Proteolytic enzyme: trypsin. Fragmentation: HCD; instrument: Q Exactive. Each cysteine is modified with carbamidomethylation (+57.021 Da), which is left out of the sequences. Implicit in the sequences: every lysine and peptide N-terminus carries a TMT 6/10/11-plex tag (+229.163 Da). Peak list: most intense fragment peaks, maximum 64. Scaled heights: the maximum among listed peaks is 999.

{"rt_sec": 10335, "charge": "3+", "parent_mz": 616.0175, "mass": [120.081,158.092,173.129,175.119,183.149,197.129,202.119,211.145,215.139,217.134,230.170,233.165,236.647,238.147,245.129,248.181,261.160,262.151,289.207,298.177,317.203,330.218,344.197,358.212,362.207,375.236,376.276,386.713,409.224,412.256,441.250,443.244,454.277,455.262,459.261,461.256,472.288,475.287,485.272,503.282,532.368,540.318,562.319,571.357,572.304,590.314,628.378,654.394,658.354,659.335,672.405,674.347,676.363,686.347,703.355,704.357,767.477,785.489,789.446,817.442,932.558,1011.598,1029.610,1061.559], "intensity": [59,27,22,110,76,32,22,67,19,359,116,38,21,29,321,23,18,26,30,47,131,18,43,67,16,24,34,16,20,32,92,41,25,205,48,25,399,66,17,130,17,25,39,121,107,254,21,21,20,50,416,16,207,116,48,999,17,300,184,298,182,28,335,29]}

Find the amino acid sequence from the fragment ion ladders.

A precursor at m/z 616.0175 with charge 3+ means a neutral mass of 1845.031 Da.

y series read C-terminus first; origin at water plus a proton (19.018):
y1 175.119: +156.101 = R
y2 262.151: +87.032 = S
y3 375.236: +113.085 = L/I
y4 472.288: +97.052 = P
y5 571.357: +99.069 = V
y6 672.405: +101.048 = T
y7 785.489: +113.084 = L/I
y8 932.558: +147.069 = F
y9 1029.610: +97.052 = P
Between the last y ion and the whole peptide (MH+): 816.43 = residues left unassigned

b ladder as read from the N-terminus, with a proton (1.007) as the base:
b1 317.203: +316.196 = S with the terminal +229.16
b2 503.282: +186.079 = W
b3 590.314: +87.032 = S
b4 704.357: +114.043 = N
b5 817.442: +113.085 = L/I
b7 1061.559: +244.117 = a mass that would fit F + P, or L/I + M

The peptide comes out as SWSNIPFITVPLSR, calculated mass 1845.035 Da. The masses do not tell L from I, so that choice is not read from the ladders.

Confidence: very strong, 99%
Identified fragments: 120.081 [immonium F] | 158.092 [y1-NH3] | 175.119 [y1] | 183.149 [int(IP-CO)] | 197.129 [int(VP)] | 211.145 [int(IP)] | 215.139 [int(IT)] | 217.134 [int(PF-CO)] | 230.170 [whole tag] | 233.165 [int(FI-CO)] | 236.647 [y4(2+)] | 245.129 [int(PF)] | 261.160 [int(FI)] | 262.151 [y2] | 289.207 [a1] | 298.177 [int(TVP)] | 317.203 [b1] | 344.197 [int(FIT-H2O)] | 358.212 [y3-NH3] | 362.207 [int(FIT)] | 375.236 [y3] | 454.277 [y4-H2O] | 455.262 [y4-NH3] | 459.261 [int(PFIT)] | 472.288 [y4] | 475.287 [a2] | 485.272 [b2-H2O] | 503.282 [b2] | 562.319 [a3] | 571.357 [y5] | 572.304 [b3-H2O] | 590.314 [b3] | 654.394 [y6-H2O] | 672.405 [y6] | 676.363 [a4] | 686.347 [b4-H2O] | 704.357 [b4] | 767.477 [y7-H2O] | 785.489 [y7] | 789.446 [a5] | 817.442 [b5] | 932.558 [y8] | 1011.598 [y9-H2O] | 1029.610 [y9] | 1061.559 [b7]